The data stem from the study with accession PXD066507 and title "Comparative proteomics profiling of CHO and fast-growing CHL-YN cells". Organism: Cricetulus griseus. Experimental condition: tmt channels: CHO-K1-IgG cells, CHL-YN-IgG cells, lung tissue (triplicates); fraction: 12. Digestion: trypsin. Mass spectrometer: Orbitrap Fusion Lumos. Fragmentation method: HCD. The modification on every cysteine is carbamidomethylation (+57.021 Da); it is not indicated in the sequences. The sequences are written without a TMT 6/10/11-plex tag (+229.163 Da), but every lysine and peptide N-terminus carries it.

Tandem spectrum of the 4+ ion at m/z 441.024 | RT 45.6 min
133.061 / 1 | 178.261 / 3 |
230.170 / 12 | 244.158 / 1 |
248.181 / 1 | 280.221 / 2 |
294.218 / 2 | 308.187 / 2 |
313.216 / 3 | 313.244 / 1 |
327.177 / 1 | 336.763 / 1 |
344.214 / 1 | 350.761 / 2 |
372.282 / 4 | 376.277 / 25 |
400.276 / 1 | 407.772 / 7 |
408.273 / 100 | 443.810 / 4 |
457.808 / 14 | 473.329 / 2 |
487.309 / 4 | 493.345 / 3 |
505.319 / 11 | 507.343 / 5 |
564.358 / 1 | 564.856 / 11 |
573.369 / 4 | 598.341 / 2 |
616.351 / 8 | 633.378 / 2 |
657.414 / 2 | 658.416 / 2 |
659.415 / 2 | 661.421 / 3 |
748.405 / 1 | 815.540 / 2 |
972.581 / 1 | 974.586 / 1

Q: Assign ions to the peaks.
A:
y1 +K 376.28
y2 +E 505.32
y3 +Q 633.38
y4 +D 748.41
b1^2+ +K 294.22
b2^2+ +L 350.76
b3 +D 815.54
b3^2+ 408.27
b4^2+ +V 457.81
b5^2+ +V 507.34
b6^2+ +D 564.86
y2-18 487.31
y2-18^2+ 244.16
y3-17 616.35
y3-18^2+ 308.19
tag ion 230.17

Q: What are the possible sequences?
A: KLDVVDQEK
Chance of being right: 99%

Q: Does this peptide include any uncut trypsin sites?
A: 1 missed: after K1.

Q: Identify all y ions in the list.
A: y1, y2, y3 and y4.

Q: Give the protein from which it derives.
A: phosphopyruvate hydratase (LOC113830659, A0A9J7JD91), residues 81 to 89 (shared; other genes: 2).

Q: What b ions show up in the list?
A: b1, b2, b3, b4, b5 and b6.